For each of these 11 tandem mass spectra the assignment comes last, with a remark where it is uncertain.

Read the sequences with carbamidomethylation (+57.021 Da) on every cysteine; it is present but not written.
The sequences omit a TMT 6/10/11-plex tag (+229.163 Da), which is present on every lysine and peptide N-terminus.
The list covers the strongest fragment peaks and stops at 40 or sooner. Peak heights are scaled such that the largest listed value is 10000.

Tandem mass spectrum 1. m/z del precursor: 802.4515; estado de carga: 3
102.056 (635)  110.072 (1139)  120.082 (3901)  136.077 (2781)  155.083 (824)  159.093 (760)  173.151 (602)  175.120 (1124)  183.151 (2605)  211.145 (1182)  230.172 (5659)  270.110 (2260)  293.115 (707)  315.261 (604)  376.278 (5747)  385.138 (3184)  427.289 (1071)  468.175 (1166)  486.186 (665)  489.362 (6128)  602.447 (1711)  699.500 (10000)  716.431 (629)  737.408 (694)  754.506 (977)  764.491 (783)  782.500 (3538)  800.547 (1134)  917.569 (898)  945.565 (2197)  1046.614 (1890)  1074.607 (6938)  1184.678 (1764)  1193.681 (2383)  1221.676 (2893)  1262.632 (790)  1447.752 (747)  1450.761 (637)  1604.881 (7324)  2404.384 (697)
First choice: no peptide assigned

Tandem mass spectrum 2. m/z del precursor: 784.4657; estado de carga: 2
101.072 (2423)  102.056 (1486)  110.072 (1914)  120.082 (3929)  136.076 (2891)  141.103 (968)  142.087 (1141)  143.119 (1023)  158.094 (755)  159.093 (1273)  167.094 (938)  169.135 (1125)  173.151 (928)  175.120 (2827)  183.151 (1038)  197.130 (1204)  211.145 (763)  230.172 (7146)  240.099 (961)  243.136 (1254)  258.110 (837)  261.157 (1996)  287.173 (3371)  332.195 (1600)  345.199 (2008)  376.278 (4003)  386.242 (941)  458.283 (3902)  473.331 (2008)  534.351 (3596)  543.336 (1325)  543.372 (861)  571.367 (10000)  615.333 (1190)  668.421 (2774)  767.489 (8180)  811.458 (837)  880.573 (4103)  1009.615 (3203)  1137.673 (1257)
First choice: no confident match

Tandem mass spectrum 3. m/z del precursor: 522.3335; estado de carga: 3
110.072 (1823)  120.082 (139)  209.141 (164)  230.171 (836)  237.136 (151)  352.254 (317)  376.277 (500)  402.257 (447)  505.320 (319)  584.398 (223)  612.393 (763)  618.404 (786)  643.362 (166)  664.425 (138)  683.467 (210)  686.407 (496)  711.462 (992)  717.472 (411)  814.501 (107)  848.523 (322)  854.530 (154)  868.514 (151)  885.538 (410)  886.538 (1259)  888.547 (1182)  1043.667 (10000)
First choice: TAPIVHVLEK
Confidence: almost certain
Alternatives: none in contention
Species: Cupriavidus necator | Residues whose order the peaks leave open: T1-A2, P3-I4
Ion assignments: imm. H 110.07; tag ion 230.17; y1 376.28; b2 402.26; y2 505.32; a4 584.40; b4 612.39; y3 618.40; a5 683.47; b5 711.46; y4 717.47; b6 848.52; y5 854.53

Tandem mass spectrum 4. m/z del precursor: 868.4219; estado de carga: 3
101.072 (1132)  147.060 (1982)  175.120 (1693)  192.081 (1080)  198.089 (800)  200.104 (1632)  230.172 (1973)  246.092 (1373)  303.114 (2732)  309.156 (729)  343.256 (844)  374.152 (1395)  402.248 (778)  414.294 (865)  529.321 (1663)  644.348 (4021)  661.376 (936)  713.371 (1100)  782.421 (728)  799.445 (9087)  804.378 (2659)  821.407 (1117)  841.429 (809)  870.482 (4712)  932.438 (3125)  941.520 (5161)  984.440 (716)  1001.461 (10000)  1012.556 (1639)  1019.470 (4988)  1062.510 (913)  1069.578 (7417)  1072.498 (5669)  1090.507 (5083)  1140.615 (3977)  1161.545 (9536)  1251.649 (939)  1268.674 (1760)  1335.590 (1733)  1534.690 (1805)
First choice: unassigned

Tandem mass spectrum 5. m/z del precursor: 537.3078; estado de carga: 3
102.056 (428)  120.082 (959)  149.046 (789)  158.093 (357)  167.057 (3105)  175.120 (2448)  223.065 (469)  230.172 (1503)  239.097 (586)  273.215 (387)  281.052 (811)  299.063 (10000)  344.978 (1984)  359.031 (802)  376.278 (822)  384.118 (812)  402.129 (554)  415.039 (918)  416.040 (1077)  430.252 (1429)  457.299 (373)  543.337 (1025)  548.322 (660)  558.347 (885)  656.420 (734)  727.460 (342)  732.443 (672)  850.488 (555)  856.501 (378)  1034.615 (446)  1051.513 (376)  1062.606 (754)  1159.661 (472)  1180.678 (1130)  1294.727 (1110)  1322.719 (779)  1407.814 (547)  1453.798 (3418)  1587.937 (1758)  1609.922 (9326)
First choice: no reliable match

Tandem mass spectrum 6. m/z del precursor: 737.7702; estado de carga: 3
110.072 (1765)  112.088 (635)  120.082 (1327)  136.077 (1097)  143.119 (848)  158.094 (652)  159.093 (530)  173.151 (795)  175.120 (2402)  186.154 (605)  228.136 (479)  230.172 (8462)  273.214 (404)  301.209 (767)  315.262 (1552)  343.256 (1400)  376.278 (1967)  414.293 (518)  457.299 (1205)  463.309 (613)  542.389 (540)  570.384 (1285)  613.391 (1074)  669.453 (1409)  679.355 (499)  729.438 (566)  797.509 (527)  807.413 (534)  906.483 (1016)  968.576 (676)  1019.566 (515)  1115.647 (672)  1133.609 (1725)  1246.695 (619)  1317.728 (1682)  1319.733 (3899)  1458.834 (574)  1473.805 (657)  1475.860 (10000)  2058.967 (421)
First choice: no peptide assigned

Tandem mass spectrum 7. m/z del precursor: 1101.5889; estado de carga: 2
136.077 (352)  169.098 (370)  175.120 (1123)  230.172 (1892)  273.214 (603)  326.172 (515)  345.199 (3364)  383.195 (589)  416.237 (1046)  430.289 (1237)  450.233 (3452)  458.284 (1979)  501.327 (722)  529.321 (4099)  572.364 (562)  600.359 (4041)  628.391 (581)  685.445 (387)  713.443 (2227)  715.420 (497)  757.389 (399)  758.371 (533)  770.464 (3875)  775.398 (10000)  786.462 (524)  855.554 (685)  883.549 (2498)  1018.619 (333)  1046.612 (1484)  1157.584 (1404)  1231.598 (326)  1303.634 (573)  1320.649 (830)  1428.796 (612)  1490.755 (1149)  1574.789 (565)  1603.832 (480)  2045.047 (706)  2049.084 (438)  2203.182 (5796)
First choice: no reliable match

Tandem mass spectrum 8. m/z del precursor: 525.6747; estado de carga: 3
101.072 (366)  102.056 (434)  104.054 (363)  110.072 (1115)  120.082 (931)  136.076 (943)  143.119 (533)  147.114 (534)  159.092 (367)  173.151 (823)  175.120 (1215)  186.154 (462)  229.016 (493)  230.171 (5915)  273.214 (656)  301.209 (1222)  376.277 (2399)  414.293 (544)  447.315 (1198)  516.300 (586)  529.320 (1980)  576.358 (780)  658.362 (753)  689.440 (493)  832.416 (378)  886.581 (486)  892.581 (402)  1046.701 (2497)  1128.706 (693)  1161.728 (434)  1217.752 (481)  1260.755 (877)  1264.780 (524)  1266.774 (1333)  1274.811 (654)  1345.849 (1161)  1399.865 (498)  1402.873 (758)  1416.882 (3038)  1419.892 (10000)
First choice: ALDKIEAK
Confidence: almost certain
Alternatives: none in contention
Species: Cupriavidus necator | Residues whose order the peaks leave open: none
Ion assignments: imm. E 102.06; tag ion 230.17; a1 273.21; b1 301.21; y1 376.28; b2 414.29; y2 447.32; b3 529.32; y3 576.36; y4 689.44; b4 886.58; y5 1046.70; b6 1128.71; y6 1161.73; y7 1274.81

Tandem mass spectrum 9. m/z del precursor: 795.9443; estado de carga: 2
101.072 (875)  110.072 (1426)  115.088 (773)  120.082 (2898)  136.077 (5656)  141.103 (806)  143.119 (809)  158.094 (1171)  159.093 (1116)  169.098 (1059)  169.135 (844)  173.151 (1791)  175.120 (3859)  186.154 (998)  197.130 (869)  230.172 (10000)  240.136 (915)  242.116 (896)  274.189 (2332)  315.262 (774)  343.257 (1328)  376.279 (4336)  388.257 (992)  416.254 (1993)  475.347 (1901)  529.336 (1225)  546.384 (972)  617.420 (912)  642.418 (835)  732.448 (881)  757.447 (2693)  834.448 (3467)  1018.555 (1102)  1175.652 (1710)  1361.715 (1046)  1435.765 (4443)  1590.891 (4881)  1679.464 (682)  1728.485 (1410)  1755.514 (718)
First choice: WLLDFNLGEVR
Confidence: highly likely
Alternatives: none in contention
Species: Cupriavidus necator | Residues whose order the peaks leave open: F5-N6, L7-E9
Ion assignments: imm. F 120.08; y1-17 158.09; imm. W 159.09; y1 175.12; tag ion 230.17; y2 274.19; a1 388.26; b1 416.25; b2 529.34; b3 642.42; b4 757.45; y7 834.45; b6 1018.56; y10 1175.65; parent 1590.89

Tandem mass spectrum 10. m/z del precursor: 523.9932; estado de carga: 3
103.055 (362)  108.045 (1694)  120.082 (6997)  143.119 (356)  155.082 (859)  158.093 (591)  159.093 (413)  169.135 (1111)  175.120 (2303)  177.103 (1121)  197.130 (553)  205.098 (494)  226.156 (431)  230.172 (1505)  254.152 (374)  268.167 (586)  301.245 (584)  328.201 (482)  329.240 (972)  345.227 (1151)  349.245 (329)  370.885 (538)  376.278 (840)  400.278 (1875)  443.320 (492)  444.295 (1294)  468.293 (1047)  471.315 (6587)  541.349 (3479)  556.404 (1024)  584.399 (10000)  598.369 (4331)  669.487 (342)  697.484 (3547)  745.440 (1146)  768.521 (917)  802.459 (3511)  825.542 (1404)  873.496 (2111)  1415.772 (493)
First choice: VAALLAGFGPVAVR
Confidence: almost certain
Alternatives: none in contention
Species: Cupriavidus necator | Residues whose order the peaks leave open: A12-V13
Ion assignments: imm. F 120.08; internal GP 155.08; y1-17 158.09; internal PV-28 169.14; y1 175.12; internal GF-28 177.10; internal PV 197.13; internal GF 205.10; tag ion 230.17; internal GPV 254.15; internal PVA 268.17; a1 301.25; y3-17 328.20; b1 329.24; y3 345.23; b2 400.28; a3 443.32; y4 444.30; b3 471.32; y5 541.35; a4 556.40; b4 584.40; y6 598.37; a5 669.49; b5 697.48; y7 745.44; b6 768.52; y8 802.46; b7 825.54; y9 873.50

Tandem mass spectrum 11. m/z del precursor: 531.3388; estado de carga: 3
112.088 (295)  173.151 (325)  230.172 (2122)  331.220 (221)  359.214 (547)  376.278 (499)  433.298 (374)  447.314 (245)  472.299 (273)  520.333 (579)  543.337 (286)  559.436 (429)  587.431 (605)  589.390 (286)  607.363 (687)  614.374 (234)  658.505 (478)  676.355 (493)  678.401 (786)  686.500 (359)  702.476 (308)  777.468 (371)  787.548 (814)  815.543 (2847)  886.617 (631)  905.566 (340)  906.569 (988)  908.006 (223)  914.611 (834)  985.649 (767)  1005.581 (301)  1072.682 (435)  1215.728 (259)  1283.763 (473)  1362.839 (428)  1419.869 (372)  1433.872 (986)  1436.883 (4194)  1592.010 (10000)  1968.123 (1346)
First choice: KVEVASSGK
Confidence: almost certain
Alternatives: none in contention
Species: Cupriavidus necator | Residues whose order the peaks leave open: none
Ion assignments: tag ion 230.17; y1 376.28; y2 433.30; y3 520.33; a1 559.44; b1 587.43; y4 607.36; a2 658.51; y5 678.40; b2 686.50; y6 777.47; a3 787.55; b3 815.54; a4 886.62; b4 914.61; b5 985.65; y8 1005.58; b6 1072.68; parent 1592.01

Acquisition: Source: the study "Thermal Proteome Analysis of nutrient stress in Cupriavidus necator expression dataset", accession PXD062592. This one is from Cupriavidus necator H16. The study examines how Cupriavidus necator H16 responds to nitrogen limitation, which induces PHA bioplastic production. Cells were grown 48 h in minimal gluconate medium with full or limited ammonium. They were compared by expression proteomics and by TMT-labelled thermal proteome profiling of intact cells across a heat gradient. The proteins underwent trypsin digestion. Acquired on Q Exactive. Note that fragments of known charge are reported as if singly charged.